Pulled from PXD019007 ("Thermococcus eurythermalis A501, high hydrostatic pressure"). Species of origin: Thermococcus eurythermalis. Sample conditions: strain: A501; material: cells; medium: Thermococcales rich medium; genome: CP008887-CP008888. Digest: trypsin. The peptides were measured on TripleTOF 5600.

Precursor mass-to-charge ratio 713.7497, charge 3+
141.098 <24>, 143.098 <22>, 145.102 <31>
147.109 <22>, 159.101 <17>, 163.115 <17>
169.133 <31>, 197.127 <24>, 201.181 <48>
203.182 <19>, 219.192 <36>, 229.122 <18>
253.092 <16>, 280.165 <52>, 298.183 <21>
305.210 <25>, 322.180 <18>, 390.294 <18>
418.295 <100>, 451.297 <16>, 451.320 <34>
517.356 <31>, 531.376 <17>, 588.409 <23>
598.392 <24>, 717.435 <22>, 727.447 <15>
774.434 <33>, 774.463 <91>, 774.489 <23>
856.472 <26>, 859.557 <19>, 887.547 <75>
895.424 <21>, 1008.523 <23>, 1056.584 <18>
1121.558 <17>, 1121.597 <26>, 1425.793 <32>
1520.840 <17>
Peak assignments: 305.21 whole tag, 390.29 a1, 418.30 b1, 451.32 y1, 517.36 b2, 588.41 b3, 598.39 y2, 717.44 b4, 774.46 b5, 856.47 y4, 859.56 a6, 887.55 b6, 1056.58 y6
Suggested sequence: [+304.2054]-IVAEGIPVTVEEFK[+304.2054] (99%)
Theoretical neutral mass: 2138.2448 Da
Error: -8.2 ppm
Share of listed intensity explained: 44%
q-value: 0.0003
Organism: Thermococcus eurythermalis
Order taken from the database: P7-V8, T9-V10